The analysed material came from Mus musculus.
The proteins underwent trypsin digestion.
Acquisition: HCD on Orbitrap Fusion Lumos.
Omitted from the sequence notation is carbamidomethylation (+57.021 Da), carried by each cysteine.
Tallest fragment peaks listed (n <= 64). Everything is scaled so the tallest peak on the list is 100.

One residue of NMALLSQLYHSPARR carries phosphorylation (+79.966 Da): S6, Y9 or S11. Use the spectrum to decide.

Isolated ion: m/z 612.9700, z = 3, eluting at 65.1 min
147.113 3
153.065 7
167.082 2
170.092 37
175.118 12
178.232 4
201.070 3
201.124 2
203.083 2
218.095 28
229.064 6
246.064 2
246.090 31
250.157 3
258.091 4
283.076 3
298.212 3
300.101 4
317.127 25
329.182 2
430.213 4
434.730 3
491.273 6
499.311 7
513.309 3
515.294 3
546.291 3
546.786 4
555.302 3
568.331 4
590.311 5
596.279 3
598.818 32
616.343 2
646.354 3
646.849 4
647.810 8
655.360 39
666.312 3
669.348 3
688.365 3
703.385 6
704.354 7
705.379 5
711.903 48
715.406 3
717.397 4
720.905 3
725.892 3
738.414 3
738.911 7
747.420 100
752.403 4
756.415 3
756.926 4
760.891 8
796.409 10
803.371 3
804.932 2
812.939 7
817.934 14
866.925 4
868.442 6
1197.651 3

S11 is the site: NMALLSQLYHS(+79.97)PARR. What is seen for y5 at 666.312 and y6 at 803.371 fits S11 and does not fit Y9. The assignment to S11 agrees with y5 at 666.312 and y6 at 803.371, while the assignment to S6 does not.

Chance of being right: 99%
Peak assignments:
747.420  y13-H3PO4++
711.903  y12-H3PO4++
655.360  y11-H3PO4++
598.818  y10-H3PO4++
246.090  b2
218.095  a2
317.127  b3
175.118  y1
796.409  y13++
760.891  y12++
647.810  y10++
499.311  y4
704.354  y11++
812.939  y14-H3PO4++
229.064  b2-NH3
491.273  y8-H3PO4++
868.442  y7-H3PO4
705.379  y6-H3PO4
300.101  b3-NH3
568.331  y5-H3PO4
430.213  b4
666.312  y5
555.302  y9-H3PO4++
250.157  y4++
803.371  y6
434.730  y7-H3PO4++
669.348  b12-H3PO4++
298.212  int(ALL)
329.182  int(LSQ)
201.124  int(LS)
203.083  int(MA)